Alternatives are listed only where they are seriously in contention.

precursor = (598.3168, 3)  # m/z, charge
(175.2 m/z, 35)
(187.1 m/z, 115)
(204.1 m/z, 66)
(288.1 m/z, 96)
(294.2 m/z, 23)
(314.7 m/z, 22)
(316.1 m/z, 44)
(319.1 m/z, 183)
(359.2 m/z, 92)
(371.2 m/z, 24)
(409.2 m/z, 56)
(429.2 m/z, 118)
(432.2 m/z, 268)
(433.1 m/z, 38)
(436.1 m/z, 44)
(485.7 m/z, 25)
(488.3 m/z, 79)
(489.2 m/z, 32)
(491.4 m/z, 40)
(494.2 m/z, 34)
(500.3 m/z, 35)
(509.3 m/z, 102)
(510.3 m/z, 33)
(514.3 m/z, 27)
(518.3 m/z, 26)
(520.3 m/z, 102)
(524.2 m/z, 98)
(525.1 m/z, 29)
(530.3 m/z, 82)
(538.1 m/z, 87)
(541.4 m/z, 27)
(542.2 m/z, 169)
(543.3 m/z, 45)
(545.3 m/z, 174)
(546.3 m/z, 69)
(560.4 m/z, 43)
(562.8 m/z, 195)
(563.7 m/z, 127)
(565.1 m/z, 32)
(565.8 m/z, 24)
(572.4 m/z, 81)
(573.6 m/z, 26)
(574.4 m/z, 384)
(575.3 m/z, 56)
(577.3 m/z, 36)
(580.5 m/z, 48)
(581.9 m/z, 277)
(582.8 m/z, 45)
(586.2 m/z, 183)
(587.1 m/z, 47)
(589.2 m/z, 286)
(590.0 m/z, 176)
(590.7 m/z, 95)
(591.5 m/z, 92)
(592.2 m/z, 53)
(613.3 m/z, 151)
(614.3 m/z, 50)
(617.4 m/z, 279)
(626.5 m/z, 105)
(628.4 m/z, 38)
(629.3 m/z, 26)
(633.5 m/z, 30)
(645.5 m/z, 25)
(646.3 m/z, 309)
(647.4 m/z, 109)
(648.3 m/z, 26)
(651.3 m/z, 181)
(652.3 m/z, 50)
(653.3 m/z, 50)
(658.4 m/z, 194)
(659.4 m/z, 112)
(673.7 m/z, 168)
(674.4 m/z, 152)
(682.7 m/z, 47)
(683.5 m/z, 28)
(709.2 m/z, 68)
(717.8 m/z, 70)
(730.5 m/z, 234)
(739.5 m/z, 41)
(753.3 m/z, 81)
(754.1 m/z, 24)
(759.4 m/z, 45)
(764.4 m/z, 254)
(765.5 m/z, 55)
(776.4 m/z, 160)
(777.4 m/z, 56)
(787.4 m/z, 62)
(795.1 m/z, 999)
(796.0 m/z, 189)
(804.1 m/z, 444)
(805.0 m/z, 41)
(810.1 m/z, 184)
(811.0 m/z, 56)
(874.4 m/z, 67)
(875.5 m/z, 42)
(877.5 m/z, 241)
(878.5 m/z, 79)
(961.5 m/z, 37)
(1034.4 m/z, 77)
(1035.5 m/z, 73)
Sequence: SVEILAYEELGTEALR, 99%
Elemental formula: C79H129N19O28
Precursor mass error: +1.7 ppm
Share of listed intensity explained: 51%
Bond coverage: 13 of 15
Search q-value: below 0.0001
Protein match: Fe-S-containing hydro-lyase (B2M23_15605, A0AAC9QW79)
Location: 138-153
Observed mass: 1791.929 Da
Stretches of unproven order: S1-V2
Assigned peaks:
y14-H2O 2+ 795.1
y14 2+ 804.1
b10 2+ 574.4
y6 646.3
y5 589.2
y11-H2O 2+ 617.4
y10-H2O 2+ 581.9
y13-H2O 2+ 730.5
b15 2+ 810.1
b5 542.2
b7 776.4
b6 613.3
b4 429.2
b2 187.1
y6 isotope 647.4
y11 2+ 626.5
y9 2+ 509.3
b5-H2O 524.2
y2 288.1
y10 2+ 590.7
y3 359.2
b14 2+ 753.3
y4 488.3
b9 1034.4
b13 2+ 717.8
b7 isotope 777.4
b6 isotope 614.3
y7 759.4
b5 isotope 543.3
b3 316.1
y13 2+ 739.5
y4 isotope 489.2
b5-H2O isotope 525.1

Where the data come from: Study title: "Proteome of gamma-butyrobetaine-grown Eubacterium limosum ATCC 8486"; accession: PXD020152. Organism: Eubacterium limosum. The sample: strain: ATCC 8486; genome: CP019962.1; material: cells; treatment: gamma-butyrobetaine as growth substrate; dose: 50 mM; medium: defined anaerobic low salt medium. Protease for the digest: trypsin. Source instrument: Orbitrap Fusion. Fragment masses are of low resolution, good to about 0.5 m/z.